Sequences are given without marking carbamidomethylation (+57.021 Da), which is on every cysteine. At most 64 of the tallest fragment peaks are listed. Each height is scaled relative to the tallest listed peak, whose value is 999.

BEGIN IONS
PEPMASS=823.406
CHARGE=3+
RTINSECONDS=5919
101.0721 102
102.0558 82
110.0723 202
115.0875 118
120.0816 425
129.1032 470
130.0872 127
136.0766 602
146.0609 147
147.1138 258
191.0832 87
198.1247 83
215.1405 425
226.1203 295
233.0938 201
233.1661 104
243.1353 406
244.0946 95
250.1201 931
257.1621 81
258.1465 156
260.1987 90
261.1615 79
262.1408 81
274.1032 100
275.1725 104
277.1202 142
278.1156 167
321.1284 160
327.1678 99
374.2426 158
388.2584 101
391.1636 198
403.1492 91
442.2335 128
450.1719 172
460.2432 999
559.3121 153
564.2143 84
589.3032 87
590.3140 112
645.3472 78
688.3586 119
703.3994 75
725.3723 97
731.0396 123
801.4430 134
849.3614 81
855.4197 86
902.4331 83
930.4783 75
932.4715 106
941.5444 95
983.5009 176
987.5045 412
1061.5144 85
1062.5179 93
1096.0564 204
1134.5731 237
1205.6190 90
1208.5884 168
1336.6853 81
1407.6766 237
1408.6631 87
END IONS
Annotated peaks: y1 +K = 147.1138; y2 +Q = 275.1725; y3 +I = 388.2584; y5 +SD = 590.3140; y6 +I = 703.3994; y8 +ND = 932.4715; y9 +E = 1061.5144; y10 +F = 1208.5884; y11 +K = 1336.6853; y17 2+ = 983.5009; y19 2+ +PQ = 1096.0564; y19 3+ = 731.0396; b2 +NY = 278.1156; b12 = 1407.6766; y1-H2O = 129.1032; y1-NH3 = 130.0872; y2-H2O = 257.1621; y2-NH3 = 258.1465; a2 = 250.1201; int. PQT = 327.1678; int. FEN = 391.1636; Q immonium = 101.0721; E immonium = 102.0558; F immonium = 120.0816; Y immonium = 136.0766; y9 isotope = 1062.5179
Interpretation: NYPQTTNEAIKFENDISDIQK
Reliability: 0.99
Other possibilities: none
Elemental formula: C107H166N28O39 | Share of listed intensity explained: 46% | Bonds covered: 11 of 20 | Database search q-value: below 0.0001 | Species: Candida albicans | Neutral mass: 2467.196 Da | Order taken from the database: N1-Y2, P3-Q4, T5-I10, N14-D15, S17-D18

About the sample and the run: The sample derives from Candida albicans. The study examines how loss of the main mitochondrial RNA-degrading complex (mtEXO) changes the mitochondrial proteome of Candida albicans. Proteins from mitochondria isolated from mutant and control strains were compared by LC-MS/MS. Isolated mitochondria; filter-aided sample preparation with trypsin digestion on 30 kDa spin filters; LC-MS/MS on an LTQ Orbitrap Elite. Sample conditions: material: isolated mitochondria; extract: FASP trypsin digest. Proteins were subjected to digestion with trypsin. Recorded with HCD fragmentation (instrument: LTQ Orbitrap Elite).